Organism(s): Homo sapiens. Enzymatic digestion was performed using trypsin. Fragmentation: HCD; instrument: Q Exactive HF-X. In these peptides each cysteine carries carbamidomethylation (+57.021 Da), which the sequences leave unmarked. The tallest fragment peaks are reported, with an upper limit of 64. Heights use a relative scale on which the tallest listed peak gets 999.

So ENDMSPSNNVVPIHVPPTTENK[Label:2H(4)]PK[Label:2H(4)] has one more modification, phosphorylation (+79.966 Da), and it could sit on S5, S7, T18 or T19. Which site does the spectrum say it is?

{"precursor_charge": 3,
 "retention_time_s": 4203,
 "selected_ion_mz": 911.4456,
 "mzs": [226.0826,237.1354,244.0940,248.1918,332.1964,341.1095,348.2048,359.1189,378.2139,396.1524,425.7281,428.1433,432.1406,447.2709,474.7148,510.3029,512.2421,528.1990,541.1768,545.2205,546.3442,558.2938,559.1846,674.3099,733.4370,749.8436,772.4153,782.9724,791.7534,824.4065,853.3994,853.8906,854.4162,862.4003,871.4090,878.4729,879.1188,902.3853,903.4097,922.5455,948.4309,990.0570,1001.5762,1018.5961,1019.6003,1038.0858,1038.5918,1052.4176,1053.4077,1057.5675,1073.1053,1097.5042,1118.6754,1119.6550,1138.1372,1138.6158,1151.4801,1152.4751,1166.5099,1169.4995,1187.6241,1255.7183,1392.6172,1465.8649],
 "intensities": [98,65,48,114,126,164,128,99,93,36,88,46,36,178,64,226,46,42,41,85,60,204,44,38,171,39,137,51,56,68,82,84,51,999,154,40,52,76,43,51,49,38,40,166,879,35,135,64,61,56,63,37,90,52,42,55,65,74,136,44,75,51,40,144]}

The peptide is ENDMS[Phospho]PSNNVVPIHVPPTTENK[Label:2H(4)]PK[Label:2H(4)]; the site is S5. Evidence: y18(2+) at 990.0570 and y19(2+) at 1038.5918. Fits S5. Does not fit S7. The fragment evidence, y9(2+) at 510.3029, y13(2+) at 733.4370 and y9 at 1019.6003, agrees with S5 but not with T18. The ions y9(2+) at 510.3029, y13(2+) at 733.4370 and y9 at 1019.6003 fit S5 and not T19.

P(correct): 99%
Assigned peaks: {"1019.6003": "y9", "510.3029": "y9(2+)", "447.2709": "internal VPIH", "733.4370": "y13(2+)", "341.1095": "b3-H2O", "1465.8649": "y13", "1038.5918": "y19(2+)", "348.2048": "internal PIH", "248.1918": "y2", "359.1189": "b3", "226.0826": "b2-H2O", "1118.6754": "y10", "1187.6241": "y21(2+)", "1073.1053": "y20-H3PO4(2+)", "1138.6158": "y21-H3PO4(2+)", "922.5455": "y8", "782.9724": "y14(2+)", "1255.7183": "y11", "244.0940": "b2", "1169.4995": "b11-H3PO4", "559.1846": "b5-H3PO4", "990.0570": "y18(2+)"}